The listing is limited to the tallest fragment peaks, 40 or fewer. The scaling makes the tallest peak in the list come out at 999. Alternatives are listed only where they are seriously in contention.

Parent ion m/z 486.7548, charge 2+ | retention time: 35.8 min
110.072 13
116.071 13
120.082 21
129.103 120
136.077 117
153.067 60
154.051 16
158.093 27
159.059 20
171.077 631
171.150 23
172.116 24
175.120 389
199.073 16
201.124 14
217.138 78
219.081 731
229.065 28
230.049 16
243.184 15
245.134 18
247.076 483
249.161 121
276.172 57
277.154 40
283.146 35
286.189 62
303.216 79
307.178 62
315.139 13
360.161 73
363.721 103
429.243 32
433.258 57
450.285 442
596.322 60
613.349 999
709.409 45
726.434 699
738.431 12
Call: DMLYFKR, high
Modified residues: none; Elemental formula: C45H69N11O11S; Theoretical neutral mass: 971.4899 Da; Error: +5.3 ppm; Explained intensity: 82%; Cleavages seen: 6 of 6; Protein match: Huntingtin-interacting protein 1-related protein (HIP1R, O75146); Protein positions: 269-275; Measured neutral mass: 971.495 Da; Residues the ladder does not order: none
Peak assignments: 120.08 -> immonium F, 136.08 -> immonium Y, 158.09 -> y1-NH3, 175.12 -> y1, 217.14 -> internal ML-CO, 219.08 -> a2, 229.07 -> b2-H2O, 245.13 -> internal ML, 247.08 -> b2, 249.16 -> internal LY-CO, 276.17 -> internal FK, 277.15 -> internal LY, 286.19 -> y2-NH3, 303.22 -> y2, 307.18 -> y4 2+, 360.16 -> b3, 363.72 -> y5 2+, 429.24 -> y6 2+, 433.26 -> y3-NH3, 450.29 -> y3, 596.32 -> y4-NH3, 613.35 -> y4, 709.41 -> y5-NH3, 726.43 -> y5

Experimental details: Sample from Homo sapiens. Fragmented by HCD.